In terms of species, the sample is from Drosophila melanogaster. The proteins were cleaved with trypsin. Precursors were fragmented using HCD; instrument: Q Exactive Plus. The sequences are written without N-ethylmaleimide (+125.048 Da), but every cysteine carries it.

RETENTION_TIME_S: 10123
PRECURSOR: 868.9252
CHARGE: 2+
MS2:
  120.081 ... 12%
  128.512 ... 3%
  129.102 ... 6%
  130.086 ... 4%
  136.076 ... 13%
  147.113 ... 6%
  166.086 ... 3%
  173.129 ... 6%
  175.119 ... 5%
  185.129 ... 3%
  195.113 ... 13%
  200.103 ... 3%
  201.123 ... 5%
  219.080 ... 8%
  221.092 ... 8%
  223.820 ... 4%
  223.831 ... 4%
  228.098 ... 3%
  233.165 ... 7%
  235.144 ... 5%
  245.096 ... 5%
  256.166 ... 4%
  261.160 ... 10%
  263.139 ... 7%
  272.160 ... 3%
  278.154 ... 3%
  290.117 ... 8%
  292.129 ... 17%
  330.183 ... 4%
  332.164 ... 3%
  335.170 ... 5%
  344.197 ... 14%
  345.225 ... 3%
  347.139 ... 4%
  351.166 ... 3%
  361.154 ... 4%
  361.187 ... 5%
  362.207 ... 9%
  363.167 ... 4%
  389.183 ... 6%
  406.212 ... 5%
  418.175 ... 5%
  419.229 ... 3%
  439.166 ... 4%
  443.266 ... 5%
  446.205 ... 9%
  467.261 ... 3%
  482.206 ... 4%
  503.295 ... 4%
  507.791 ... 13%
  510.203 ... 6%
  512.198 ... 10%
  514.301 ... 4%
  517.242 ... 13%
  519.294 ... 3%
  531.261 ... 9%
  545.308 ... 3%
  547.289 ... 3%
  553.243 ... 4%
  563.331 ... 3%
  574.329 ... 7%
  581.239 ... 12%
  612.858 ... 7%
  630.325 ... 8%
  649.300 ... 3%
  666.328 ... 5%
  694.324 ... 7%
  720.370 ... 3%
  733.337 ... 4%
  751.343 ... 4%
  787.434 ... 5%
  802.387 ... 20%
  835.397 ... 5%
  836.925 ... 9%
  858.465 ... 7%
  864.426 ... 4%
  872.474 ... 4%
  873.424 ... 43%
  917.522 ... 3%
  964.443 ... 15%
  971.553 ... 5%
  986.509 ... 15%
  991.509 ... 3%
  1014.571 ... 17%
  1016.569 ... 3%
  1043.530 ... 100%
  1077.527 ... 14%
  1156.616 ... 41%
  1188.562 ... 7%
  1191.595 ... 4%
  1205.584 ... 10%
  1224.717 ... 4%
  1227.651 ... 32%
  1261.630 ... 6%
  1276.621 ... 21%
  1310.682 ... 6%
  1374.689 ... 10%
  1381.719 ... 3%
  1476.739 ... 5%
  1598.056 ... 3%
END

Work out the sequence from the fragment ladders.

Since the precursor at m/z 868.9252 has charge 2+, its neutral mass is 1735.836 Da.

The y ladder begins at 19.018 (water plus a proton) and is read from the C-terminus:
y1 175.119: +156.101 = R
y3 345.225: +170.106 = maybe A + V, or G + L/I; order not shown
y5 503.295: +158.070 = maybe A + S, or G + T; order not shown
y6 574.329: +71.034 = A
y7 802.387: +228.058 = C(+125.05)
y8 873.424: +71.037 = A
y9 986.509: +113.085 = L/I
y10 1043.530: +57.021 = G
y11 1156.616: +113.086 = L/I
y12 1227.651: +71.035 = A
y13 1374.689: +147.038 = M(+15.99)
From the final y ion to the full peptide (MH+): 362.15 = a gap, left open

Starting from a proton (1.007), the b series reads from the N-terminus:
b2 221.092: +220.085 = maybe G + Y; order not shown
b3 292.129: +71.037 = A
b4 363.167: +71.038 = A
b5 510.203: +147.036 = M(+15.99)
b6 581.239: +71.036 = A
b7 694.324: +113.085 = L/I
b8 751.343: +57.019 = G
b9 864.426: +113.083 = L/I

Partial sequence: <220.085>AAM[Oxidation]ALGLACA<158.070><170.106>R. L = Leu or Ile.

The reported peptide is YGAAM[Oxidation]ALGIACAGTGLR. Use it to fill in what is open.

YG weighs 220.085, for the gap of 220.085.
GT weighs 158.069, for the gap of 158.070.
GL weighs 170.106, for the gap of 170.106.
Total: 1735.839 Da calculated, 1735.836 Da from the precursor.

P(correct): 99%
Labelled peaks: y10 1043.53, y8 873.42, y11 1156.62, y12 1227.65, y7 802.39, b3 292.13, y9 986.51, imm. Y 136.08, b6-CH4SO 517.24, b6 581.24, y13 1374.69, precursor-CH4SO++ 836.93, b5-CH4SO 446.21, b7-CH4SO 630.33, b2 221.09, int(AAM[Oxidation]) 290.12, int(AM[Oxidation]) 219.08, b7 694.32, y6 574.33, y13-CH4SO 1310.68, int(M[Oxidation]ALG) 389.18, b5 510.20, y1 175.12, a7 666.33, a4 335.17, int(GAAM[Oxidation]) 347.14, int(AAM[Oxidation]A) 361.15, b4 363.17, a6 553.24, b8-H2O 733.34, a5 482.21, y5 503.30, b9 864.43, b8 751.34, int(GAA) 200.10, y3 345.23, int(AL) 185.13, int(M[Oxidation]AL) 332.16, y14-CH4SO 1381.72, int(TGL) 272.16